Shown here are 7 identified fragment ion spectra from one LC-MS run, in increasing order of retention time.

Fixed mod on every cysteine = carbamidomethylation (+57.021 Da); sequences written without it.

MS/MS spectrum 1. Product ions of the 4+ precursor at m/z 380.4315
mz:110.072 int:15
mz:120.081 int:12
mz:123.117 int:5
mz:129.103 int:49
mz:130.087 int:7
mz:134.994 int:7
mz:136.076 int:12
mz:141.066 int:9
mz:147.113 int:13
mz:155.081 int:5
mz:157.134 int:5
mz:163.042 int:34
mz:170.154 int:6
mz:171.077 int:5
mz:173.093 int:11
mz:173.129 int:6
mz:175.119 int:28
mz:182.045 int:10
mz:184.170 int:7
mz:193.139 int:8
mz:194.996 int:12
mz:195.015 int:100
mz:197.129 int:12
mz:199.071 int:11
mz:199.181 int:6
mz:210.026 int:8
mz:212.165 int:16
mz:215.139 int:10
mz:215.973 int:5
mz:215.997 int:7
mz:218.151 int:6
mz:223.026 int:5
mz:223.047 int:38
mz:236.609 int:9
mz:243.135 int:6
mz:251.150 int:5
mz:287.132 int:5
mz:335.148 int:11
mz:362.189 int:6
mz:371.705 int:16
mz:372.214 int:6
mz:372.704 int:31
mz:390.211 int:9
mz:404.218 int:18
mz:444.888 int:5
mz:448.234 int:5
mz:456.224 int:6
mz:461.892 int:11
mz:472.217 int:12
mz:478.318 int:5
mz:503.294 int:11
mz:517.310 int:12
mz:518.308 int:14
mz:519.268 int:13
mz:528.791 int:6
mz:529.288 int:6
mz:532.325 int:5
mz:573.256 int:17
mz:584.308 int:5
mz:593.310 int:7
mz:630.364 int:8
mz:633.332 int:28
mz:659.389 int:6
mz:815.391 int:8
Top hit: ADM[Oxidation]ELKEITHCR
Estimated probability: 0.99
Ions assigned: 110.072: immonium H | 175.119: y1 | 236.609: y3²⁺ | 287.132: y4²⁺ | 335.148: y2 | 444.888: y10³⁺ | 472.217: y3 | 528.791: y8²⁺ | 529.288: y8²⁺ 13C | 573.256: y4 | 584.308: y9-H2O²⁺ | 593.310: y9²⁺ | 815.391: y6

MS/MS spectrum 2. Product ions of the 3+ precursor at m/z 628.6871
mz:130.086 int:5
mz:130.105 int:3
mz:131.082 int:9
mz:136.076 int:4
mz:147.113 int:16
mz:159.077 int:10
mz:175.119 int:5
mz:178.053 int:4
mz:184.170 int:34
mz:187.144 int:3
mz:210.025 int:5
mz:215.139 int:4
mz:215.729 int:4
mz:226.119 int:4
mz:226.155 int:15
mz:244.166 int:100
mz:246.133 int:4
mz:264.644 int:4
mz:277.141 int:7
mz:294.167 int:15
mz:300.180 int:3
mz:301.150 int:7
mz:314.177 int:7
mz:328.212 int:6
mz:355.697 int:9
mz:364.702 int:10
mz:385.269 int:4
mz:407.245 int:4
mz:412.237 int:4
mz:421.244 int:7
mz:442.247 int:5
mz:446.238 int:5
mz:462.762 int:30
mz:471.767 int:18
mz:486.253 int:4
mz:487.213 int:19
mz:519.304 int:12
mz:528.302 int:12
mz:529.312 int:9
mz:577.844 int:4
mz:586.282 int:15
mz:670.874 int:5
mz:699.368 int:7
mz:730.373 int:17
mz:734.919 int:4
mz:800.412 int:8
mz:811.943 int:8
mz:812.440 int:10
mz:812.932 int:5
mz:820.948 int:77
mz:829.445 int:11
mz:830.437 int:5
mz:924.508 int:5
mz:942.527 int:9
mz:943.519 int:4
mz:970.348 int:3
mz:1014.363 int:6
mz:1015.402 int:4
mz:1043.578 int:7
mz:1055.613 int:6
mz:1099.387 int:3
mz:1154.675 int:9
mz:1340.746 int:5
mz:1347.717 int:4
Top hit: HRPHVTLTLVGEKGDPK
Estimated probability: 0.99
Ions assigned: 130.086: y1-NH3 | 147.113: y1 | 187.144: int TL-CO | 215.139: int TL | 226.155: y2-H2O | 244.166: y2 | 264.644: b4²⁺ | 277.141: b2-NH3 | 294.167: b2 | 301.150: int KGD | 314.177: b5²⁺ | 355.697: b6-H2O²⁺ | 364.702: b6²⁺ | 412.237: b7-H2O²⁺ | 421.244: b7²⁺ | 462.762: b8-H2O²⁺ | 471.767: b8²⁺ | 519.304: b9-H2O²⁺ | 577.844: b10²⁺ | 670.874: b12²⁺ | 730.373: y7 | 734.919: b13²⁺ | 811.943: b15-H2O²⁺ | 812.440: b15-NH3²⁺ | 820.948: b15²⁺ | 829.445: y8 | 924.508: b8-H2O | 942.527: b8 | 1043.578: y10 | 1055.613: b9 | 1154.675: b10 | 1340.746: b12

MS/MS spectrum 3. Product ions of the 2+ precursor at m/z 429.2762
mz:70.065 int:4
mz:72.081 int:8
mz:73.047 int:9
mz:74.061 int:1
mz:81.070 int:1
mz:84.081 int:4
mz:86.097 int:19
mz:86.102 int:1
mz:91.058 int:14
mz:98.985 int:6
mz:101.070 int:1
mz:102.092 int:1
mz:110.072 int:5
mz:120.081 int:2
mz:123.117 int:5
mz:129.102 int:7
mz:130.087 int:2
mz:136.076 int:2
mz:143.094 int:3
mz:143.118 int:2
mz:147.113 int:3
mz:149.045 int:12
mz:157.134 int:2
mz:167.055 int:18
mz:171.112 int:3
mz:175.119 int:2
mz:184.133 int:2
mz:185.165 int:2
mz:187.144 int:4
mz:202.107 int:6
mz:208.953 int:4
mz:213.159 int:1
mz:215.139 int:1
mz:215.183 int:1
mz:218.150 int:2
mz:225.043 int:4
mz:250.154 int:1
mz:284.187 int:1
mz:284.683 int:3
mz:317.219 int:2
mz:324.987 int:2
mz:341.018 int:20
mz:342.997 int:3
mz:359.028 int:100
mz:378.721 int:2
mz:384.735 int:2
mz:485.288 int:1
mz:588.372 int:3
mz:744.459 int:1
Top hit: LGVSAIVAK
Estimated probability: 0.90
Ions assigned: 72.081: immonium V | 84.081: immonium K-NH3 | 86.097: immonium L/I | 129.102: y1-H2O | 130.087: y1-NH3 | 143.118: a2 | 147.113: y1 | 171.112: b2 | 218.150: y2 | 317.219: y3 | 588.372: y6 | 744.459: y8

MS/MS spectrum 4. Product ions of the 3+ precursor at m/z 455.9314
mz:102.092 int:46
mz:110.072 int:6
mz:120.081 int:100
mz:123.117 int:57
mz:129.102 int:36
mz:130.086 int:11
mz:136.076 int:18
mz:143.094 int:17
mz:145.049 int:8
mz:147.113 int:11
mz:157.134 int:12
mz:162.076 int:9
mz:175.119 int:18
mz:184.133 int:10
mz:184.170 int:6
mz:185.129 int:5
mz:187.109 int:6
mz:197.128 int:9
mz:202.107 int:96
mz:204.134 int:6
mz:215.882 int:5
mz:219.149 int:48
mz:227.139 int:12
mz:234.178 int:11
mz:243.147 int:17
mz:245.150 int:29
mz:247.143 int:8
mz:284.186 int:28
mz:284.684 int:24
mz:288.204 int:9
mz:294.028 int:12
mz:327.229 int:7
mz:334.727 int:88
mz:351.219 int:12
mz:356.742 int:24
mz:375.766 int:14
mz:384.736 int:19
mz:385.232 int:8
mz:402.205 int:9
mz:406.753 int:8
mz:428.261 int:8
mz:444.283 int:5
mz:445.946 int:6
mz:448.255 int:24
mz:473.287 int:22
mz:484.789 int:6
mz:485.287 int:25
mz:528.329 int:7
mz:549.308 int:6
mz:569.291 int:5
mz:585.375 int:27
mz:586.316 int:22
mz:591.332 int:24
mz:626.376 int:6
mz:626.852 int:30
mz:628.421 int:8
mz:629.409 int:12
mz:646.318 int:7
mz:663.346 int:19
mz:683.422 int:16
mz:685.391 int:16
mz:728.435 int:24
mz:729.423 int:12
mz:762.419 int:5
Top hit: LAMRNPPIANLR
Estimated probability: 0.90
Ions assigned: 157.134: a2 | 175.119: y1 | 185.129: b2 | 288.204: y2 | 473.287: y4 | 569.291: b5-NH3 | 586.316: b5 | 591.332: y10²⁺ | 626.852: y11²⁺ | 683.422: y6

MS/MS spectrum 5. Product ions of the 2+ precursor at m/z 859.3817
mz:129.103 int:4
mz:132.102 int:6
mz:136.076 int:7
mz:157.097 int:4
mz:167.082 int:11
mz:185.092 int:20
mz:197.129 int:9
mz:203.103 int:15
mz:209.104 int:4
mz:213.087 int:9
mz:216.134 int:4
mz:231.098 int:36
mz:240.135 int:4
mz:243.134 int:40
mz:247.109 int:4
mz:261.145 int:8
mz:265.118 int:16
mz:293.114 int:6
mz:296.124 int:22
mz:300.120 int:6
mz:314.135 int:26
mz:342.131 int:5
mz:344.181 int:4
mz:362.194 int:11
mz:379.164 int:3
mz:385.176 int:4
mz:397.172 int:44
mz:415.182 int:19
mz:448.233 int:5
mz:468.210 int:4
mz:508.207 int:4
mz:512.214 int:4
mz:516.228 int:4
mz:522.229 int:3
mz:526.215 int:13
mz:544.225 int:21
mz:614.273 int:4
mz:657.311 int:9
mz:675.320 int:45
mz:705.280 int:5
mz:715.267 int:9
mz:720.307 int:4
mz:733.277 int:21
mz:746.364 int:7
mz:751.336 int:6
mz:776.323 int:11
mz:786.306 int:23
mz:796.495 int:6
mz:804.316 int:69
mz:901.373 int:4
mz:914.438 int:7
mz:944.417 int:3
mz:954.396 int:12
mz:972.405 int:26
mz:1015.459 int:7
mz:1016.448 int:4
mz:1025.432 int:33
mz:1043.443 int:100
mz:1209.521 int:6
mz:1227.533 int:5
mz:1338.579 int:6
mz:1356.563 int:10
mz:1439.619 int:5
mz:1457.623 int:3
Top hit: EYSSEHAPAAPSETEL
Estimated probability: 0.99
Ions assigned: 132.102: y1 | 136.076: immonium Y | 157.097: int PS-CO | 167.082: int PS-H2O | 185.092: int PS | 203.103: int ET-CO | 209.104: int HA | 213.087: int ET-H2O | 231.098: int ET | 240.135: int APA | 243.134: y2-H2O | 261.145: y2 | 265.118: a2 | 293.114: b2 | 296.124: int PSE-H2O | 314.135: int PSE | 344.181: y3-H2O | 362.194: y3 | 385.176: int APSE | 415.182: int PSET | 522.229: b10²⁺ | 544.225: int PSETE | 614.273: b12²⁺ | 657.311: y6-H2O | 675.320: y6 | 715.267: b6-H2O | 720.307: b14-H2O²⁺ | 733.277: b6 | 746.364: y7 | 776.323: a7 | 786.306: b7-H2O | 804.316: b7 | 901.373: b8 | 914.438: y9 | 944.417: a9 | 954.396: b9-H2O | 972.405: b9 | 1015.459: a10 | 1025.432: b10-H2O | 1043.443: b10 | 1209.521: b12-H2O | 1227.533: b12 | 1338.579: b13-H2O | 1356.563: b13 | 1439.619: b14-H2O | 1457.623: b14

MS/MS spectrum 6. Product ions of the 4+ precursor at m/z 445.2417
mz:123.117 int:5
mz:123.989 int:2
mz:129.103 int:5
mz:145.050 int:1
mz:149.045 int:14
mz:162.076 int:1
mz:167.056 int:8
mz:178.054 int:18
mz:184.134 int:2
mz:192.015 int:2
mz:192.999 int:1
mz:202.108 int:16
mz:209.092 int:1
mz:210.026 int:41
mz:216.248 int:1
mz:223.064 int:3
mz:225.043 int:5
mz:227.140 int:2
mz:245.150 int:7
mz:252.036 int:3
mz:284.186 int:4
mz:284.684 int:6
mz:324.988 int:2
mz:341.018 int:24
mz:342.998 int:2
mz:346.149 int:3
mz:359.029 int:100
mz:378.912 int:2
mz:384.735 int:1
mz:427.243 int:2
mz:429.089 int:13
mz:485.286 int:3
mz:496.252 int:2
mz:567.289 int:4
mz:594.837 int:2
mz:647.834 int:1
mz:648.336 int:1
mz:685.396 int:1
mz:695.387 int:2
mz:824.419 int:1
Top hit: INKQLEDLEKATGYR
Estimated probability: 0.90
Ions assigned: 496.252: y4 | 567.289: y5 | 647.834: y11²⁺ | 648.336: y11²⁺ 13C | 695.387: y6 | 824.419: y7

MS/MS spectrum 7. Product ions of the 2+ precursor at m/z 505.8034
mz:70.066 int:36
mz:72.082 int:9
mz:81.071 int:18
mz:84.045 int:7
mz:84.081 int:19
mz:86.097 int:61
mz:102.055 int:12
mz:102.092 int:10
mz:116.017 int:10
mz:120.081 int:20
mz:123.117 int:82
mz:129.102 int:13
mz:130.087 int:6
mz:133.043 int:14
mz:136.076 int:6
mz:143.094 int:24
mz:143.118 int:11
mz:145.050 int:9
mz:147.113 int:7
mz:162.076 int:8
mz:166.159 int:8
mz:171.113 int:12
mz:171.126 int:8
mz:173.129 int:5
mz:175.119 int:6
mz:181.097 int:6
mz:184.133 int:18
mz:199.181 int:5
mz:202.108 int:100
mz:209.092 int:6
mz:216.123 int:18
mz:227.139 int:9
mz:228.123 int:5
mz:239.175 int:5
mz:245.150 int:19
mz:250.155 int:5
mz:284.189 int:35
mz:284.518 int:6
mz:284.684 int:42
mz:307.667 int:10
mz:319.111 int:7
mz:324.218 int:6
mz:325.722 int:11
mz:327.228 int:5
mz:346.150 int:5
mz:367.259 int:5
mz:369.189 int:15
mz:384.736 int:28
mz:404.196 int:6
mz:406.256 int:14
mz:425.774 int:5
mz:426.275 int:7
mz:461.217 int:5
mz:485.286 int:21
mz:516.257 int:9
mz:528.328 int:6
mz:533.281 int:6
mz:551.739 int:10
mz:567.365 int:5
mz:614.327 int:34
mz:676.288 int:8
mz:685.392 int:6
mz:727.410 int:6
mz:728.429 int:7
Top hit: GLLLPENVR
Estimated probability: 0.95
Ions assigned: 70.066: immonium P | 72.082: immonium V | 84.045: immonium E-H2O | 86.097: immonium L/I | 102.055: immonium E | 143.118: a2 | 171.113: b2 | 175.119: y1 | 307.667: y5²⁺ | 614.327: y5 | 727.410: y6

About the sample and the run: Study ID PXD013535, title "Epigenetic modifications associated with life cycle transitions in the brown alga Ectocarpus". The biological source of the sample is Ectocarpus siliculosus. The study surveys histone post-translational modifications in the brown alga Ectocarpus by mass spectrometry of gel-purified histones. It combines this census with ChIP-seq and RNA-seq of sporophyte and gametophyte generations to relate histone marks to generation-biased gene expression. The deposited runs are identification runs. Sample conditions: strain: Ec32; material: histones from isolated nuclei; extract: acid-extracted histones, SDS-PAGE gel band, protease digest. The sample was digested using trypsin. MS/MS on Q Exactive HF-X, fragmentation by HCD.